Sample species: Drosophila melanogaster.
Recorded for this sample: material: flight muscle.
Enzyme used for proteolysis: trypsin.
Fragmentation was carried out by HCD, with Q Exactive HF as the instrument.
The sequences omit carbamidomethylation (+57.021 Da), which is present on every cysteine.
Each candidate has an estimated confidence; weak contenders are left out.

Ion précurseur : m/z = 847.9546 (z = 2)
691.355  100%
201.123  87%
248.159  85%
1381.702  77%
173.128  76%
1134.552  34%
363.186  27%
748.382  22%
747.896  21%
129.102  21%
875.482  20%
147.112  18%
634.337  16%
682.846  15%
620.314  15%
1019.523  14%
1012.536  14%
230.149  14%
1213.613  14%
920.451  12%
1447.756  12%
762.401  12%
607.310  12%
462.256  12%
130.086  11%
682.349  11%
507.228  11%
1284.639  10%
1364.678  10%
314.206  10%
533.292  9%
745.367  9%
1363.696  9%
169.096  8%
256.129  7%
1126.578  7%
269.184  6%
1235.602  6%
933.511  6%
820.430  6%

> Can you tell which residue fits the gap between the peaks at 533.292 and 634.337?
The interval measures 101.045 and matches threonine (T), residue mass 101.048.

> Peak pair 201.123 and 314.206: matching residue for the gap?
Gap: 113.083 | Match: leucine or isoleucine (L/I) | Residue mass: 113.084

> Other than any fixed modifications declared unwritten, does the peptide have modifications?
No.

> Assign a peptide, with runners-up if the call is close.
SLLPASNHLQTAVDTK, probability 99%

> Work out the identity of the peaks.
| m/z | ion |
|---|---|
| 129.102 | y1-H2O |
| 130.086 | y1-NH3 |
| 147.112 | y1 |
| 169.096 | int(PA) |
| 173.128 | a2 |
| 201.123 | b2 |
| 230.149 | y2-H2O |
| 248.159 | y2 |
| 256.129 | int(PAS) |
| 314.206 | b3 |
| 363.186 | y3 |
| 462.256 | y4 |
| 507.228 | int(PASNH) |
| 533.292 | y5 |
| 607.310 | y11²⁺ |
| 620.314 | int(PASNHL) |
| 634.337 | y6 |
| 682.349 | y13-H2O²⁺ |
| 682.846 | y13-NH3²⁺ |
| 691.355 | y13²⁺ |
| 745.367 | y7-NH3 |
| 747.896 | y14²⁺ |
| 762.401 | y7 |
| 820.430 | b8 |
| 875.482 | y8 |
| 933.511 | b9 |
| 1012.536 | y9 |
| 1126.578 | y10 |
| 1213.613 | y11 |
| 1284.639 | y12 |
| 1363.696 | y13-H2O |
| 1364.678 | y13-NH3 |
| 1381.702 | y13 |
| 1447.756 | b14 |

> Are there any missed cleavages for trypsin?
Zero missed sites.

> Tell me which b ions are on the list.
b2, b3, b8, b9 and b14.

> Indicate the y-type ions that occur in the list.
y1, y2, y3, y4, y5, y6, y7, y8, y9, y10, y11, y12, y13 and y14.